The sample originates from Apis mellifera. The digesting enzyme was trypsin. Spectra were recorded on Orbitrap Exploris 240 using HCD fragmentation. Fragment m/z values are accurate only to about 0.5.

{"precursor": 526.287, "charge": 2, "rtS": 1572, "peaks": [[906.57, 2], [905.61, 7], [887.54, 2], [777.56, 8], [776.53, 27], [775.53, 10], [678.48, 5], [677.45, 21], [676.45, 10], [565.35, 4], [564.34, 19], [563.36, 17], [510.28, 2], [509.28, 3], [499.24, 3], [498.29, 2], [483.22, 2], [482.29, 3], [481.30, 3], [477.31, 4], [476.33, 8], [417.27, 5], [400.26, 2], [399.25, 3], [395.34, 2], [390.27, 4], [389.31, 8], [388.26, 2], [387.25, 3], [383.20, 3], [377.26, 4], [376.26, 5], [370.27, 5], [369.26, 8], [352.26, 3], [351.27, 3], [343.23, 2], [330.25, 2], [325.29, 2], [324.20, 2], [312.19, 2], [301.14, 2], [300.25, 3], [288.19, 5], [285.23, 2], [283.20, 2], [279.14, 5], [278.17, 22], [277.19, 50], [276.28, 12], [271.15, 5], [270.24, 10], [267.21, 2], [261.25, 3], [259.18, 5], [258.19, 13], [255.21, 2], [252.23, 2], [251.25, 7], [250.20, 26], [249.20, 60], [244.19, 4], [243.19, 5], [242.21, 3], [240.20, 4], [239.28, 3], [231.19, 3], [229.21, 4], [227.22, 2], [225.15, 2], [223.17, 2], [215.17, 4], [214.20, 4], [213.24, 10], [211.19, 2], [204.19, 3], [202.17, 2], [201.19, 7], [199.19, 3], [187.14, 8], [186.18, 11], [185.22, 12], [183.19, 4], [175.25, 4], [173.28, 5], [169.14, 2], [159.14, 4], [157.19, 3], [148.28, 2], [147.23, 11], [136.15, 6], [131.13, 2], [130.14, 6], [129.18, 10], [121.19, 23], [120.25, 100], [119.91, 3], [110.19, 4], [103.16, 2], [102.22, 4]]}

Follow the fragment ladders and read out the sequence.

Precursor (2+) at m/z 526.287: neutral mass 1050.559 Da.

y ions read from the C-terminal end; the starting point is water plus a proton (19.018):
y1 147.23: +128.21 = K/Q
y2 276.28: +129.05 = E
y3 389.31: +113.03 = L/I
y4 476.33: +87.02 = S
y5 563.36: +87.03 = S
y6 676.45: +113.09 = L/I
y7 775.53: +99.08 = V
The whole peptide (MH+) lies 276.04 above the last y ion, matching a gap that could be E + F, or E + M(+15.99), or L/I + Y

b ladder, starting at 1.007 for a proton, read from the N-terminus:
b2 277.19: +276.18 = a gap that could be E + F, or E + M(+15.99), or L/I + Y
b3 376.26: +99.07 = V
b? 776.53: +400.27 = an open gap
b? 905.61: +129.08 = E
MH+ minus water minus the last b ion: 127.95 = K/Q

So far the sequence reads <gap 276.18>VLSSLE(K/Q), with masses in place of the unread parts. Each L may be isoleucine.

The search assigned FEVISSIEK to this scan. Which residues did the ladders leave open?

Gap 276.18 -> FE (276.111)
Calculated mass 1050.560 Da; observed 1050.559 Da.

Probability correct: 99%
Peaks accounted for: 129.18: y1-H2O, 147.23: y1, 249.20: a2, 258.19: y2-H2O, 276.28: y2, 277.19: b2, 376.26: b3, 389.31: y3, 476.33: y4, 563.36: y5, 676.45: y6, 775.53: y7, 776.53: b7, 777.56: b7 M+1, 905.61: b8, 906.57: b8 M+1